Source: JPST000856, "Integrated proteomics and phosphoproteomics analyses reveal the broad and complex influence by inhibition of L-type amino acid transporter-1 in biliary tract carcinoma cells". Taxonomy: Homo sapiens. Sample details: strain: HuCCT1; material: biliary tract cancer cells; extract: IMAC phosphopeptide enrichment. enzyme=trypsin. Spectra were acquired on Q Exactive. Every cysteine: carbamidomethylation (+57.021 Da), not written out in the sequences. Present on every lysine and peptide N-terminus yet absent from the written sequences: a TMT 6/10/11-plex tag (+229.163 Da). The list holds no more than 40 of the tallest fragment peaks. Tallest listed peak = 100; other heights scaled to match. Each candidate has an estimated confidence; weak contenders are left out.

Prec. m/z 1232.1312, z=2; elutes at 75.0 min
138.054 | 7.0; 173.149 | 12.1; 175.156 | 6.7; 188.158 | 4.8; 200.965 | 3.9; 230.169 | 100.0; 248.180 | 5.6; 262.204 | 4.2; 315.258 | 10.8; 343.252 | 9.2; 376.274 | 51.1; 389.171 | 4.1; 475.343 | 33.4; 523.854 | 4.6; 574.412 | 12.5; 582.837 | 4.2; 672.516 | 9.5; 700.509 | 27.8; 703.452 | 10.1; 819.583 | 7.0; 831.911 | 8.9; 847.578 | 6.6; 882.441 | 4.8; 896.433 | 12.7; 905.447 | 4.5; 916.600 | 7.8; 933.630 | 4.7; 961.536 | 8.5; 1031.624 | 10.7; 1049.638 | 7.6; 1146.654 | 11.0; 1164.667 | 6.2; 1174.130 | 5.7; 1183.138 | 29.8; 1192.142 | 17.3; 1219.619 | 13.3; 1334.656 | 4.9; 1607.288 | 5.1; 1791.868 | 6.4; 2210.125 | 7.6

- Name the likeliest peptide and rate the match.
  LKFS(+79.97)DDEEEEEVVK (near certain, 99%)

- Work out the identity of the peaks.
  230.169 cleaved tag, 376.274 y1, 475.343 y2, 1183.138 precursor-H3PO4++, 700.509 b2, 1219.619 y8, 896.433 b11-H3PO4++, 574.412 y3, 1146.654 b6-H3PO4, 315.258 a1, 1031.624 b5-H3PO4, 703.452 y4, 672.516 a2, 343.252 b1, 831.911 b10-H3PO4++, 961.536 y6, 916.600 b4-H3PO4, 819.583 a3, 847.578 b3, 1791.868 b11-H3PO4, 1334.656 y9

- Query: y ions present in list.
  y1, y2, y3, y4, y6, y8 and y9.

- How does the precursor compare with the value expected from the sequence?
  The mass error is +1.6 ppm, as the calculated m/z is 1232.1292.